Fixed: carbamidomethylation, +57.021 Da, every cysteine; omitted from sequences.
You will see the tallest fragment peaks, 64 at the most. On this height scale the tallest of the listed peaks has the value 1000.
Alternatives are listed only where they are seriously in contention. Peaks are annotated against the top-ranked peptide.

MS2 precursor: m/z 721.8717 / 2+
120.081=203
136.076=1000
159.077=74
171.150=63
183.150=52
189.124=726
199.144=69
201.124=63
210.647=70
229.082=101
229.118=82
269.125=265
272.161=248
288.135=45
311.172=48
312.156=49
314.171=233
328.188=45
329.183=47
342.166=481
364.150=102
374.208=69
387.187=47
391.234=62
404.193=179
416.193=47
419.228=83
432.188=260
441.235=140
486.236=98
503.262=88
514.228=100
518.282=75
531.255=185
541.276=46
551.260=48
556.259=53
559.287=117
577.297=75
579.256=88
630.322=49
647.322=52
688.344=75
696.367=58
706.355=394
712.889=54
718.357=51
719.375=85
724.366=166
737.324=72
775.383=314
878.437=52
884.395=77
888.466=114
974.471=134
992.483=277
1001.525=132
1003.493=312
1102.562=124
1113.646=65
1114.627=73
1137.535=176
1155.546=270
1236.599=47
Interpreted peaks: 120.081 = imm. F; 136.076 = imm. Y; 159.077 = b2; 171.150 = int. VV-CO; 189.124 = y2; 199.144 = int. VV; 269.125 = int. PGN; 272.161 = b3; 391.234 = a4; 416.193 = int. FPGN; 419.228 = b4; 432.188 = int. PGNY; 531.255 = int. PGNYV; 559.287 = b6-H2O; 577.297 = b6; 630.322 = int. PGNYVV; 696.367 = a7; 706.355 = b7-H2O; 719.375 = y7; 724.366 = b7; 878.437 = b9; 974.471 = b10-H2O; 992.483 = b10; 1137.535 = b11-H2O; 1155.546 = b11; 1236.599 = b12-H2O
Call: TGLFGTFPGNYVVA (very high)
Modified residues: none
Formula: C69H99N15O19
Calculated mass: 1441.7242 Da
Precursor mass error: +3.2 ppm
Matched intensity: 57%
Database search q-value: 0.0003
Observed mass: 1441.729 Da

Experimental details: Organism(s): Actinia fragacea. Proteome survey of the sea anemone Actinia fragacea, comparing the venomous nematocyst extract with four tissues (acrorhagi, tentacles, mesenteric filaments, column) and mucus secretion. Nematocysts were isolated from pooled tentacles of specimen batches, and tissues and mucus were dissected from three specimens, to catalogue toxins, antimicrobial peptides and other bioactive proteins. Experimental condition: extract: SDT buffer protein extract, trypsin digest. The protease used was trypsin. Mass spectrometer: Q Exactive HF. Fragmentation method: HCD.